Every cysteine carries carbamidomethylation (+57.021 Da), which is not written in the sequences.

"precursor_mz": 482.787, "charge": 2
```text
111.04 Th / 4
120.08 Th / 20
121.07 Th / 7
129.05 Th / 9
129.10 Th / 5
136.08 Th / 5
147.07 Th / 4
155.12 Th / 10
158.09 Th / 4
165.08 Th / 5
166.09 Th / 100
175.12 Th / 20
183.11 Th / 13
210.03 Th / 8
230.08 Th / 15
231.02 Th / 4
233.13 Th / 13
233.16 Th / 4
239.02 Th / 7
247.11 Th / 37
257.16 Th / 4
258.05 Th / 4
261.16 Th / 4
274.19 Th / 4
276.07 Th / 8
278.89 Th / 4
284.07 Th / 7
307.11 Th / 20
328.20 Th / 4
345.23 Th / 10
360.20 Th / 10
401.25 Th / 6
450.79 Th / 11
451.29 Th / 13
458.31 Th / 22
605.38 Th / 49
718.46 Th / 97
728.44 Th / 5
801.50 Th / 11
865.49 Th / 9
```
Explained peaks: 120.08 [immonium F] | 158.09 [y1-NH3] | 175.12 [y1] | 183.11 [b2-CH4SO] | 233.16 [int(LF-CO)] | 247.11 [b2] | 257.16 [y2-NH3] | 261.16 [int(LF)] | 274.19 [y2] | 328.20 [y3-NH3] | 345.23 [y3] | 360.20 [b3] | 450.79 [prec-CH4SO++] | 458.31 [y4] | 605.38 [y5] | 718.46 [y6] | 801.50 [y7-CH4SO] | 865.49 [y7]
Peptide: VM[+15.9949]LFLAVR
Confidence: near certain, 99%
Calculated mass: 963.5576 Da
Share of listed intensity explained: 56%
Bond coverage: 7 of 7
Organism: Burkholderia thailandensis

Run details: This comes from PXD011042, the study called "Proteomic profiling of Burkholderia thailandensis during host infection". Species in the dataset: Homo sapiens and Burkholderia thailandensis. The study applies BONCAT labelling (azidonorleucine incorporated through an engineered methionyl-tRNA synthetase, then biotin click chemistry and streptavidin enrichment) to Burkholderia thailandensis. It profiles the bacterial proteome during infection of A549 human lung epithelial cells and compares it with bacterial monoculture in LB. Input lysates and enriched eluates were analysed, with three biological replicates per condition for the quantitative comparison. Conditions of this sample: extract: total lysate (input); fraction: gel band 9. Proteins were digested with trypsin. The mass spectrometer used for acquisition was Q Exactive.